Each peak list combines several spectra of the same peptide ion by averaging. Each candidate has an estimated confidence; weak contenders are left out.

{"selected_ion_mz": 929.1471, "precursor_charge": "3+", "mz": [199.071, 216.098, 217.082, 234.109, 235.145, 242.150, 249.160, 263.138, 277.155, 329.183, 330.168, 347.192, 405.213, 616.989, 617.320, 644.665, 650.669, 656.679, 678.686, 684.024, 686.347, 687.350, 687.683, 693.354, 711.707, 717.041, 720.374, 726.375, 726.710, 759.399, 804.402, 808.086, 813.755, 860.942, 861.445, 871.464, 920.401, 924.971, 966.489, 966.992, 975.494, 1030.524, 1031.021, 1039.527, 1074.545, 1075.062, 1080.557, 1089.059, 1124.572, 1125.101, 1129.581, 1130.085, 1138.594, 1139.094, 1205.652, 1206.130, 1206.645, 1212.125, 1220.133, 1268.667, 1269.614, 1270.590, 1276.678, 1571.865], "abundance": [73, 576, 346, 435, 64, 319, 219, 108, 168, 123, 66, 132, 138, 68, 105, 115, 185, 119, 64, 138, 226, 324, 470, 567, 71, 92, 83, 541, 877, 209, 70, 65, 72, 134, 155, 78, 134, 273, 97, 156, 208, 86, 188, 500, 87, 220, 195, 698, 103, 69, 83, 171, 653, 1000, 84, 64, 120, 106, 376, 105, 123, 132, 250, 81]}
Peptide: KSGIGGADGKHGLHEYLQTQVVYLQS 0.90
Modifications: none
Molecular formula: C123H193N35O39
Backbone bonds with an ion: 11 of 25
Protein match: Lactaldehyde dehydrogenase (aldA, P25553)
Taxon: Escherichia coli
Peak labels:
* 1139.094 = b22++ 13C
* 1089.059 = b21++
* 1138.594 = b22++
* 216.098 = y2-H2O+
* 1039.527 = b20++
* 234.109 = y2+
* 1220.133 = b23++
* 217.082 = y2-NH3+
* 242.150 = int LQ
* 924.971 = b18++
* 1276.678 = b24++
* 686.347 = b8+
* 975.494 = b19++
* 1031.021 = b20-NH3++
* 1130.085 = b22-NH3++
* 277.155 = b7-H2O++
* 966.992 = b19-NH3++
* 861.445 = b17++ 13C
* 405.213 = int YLQ
* 860.942 = b17++
* 347.192 = y3+
* 329.183 = y3-H2O+
* 263.138 = int VY
* 966.489 = b19-H2O++
* 1030.524 = b20-H2O++
* 1129.581 = b22-H2O++
* 871.464 = b10+
* 804.402 = b16++
* 330.168 = y3-NH3+
* 235.145 = int VY-CO

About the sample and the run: The analysed material came from Escherichia coli. Fragmentation: HCD.